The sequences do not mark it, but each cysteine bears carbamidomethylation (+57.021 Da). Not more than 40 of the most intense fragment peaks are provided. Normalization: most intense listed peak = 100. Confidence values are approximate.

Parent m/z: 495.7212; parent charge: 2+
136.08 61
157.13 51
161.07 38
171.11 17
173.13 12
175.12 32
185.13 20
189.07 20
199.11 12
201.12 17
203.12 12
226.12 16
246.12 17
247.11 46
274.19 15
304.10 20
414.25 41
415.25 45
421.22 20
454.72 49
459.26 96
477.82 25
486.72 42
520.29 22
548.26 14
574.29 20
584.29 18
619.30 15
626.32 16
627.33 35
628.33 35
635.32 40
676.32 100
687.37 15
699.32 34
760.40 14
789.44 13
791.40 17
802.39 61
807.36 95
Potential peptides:
1. QYDYM[Oxidation]VR - 99%
Modified residues: oxidation on M5 | Precursor error: +0.2 ppm | Intensity explained: 22%
Annotated peaks:
- 136.08: imm. Y
- 175.12: y1
- 274.19: y2
- 421.22: y3
- 486.72: parent-H2O^2
- 520.29: y4-CH4SO
- 584.29: y4
- 635.32: y5-CH4SO
- 699.32: y5

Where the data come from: organism=Moorella thermoacetica ATCC 39073. The sample: strain: ATCC 39073. Peptides were generated by digestion with trypsin. The peptide ions were fragmented by HCD; the mass spectrometer was Orbitrap Fusion Lumos.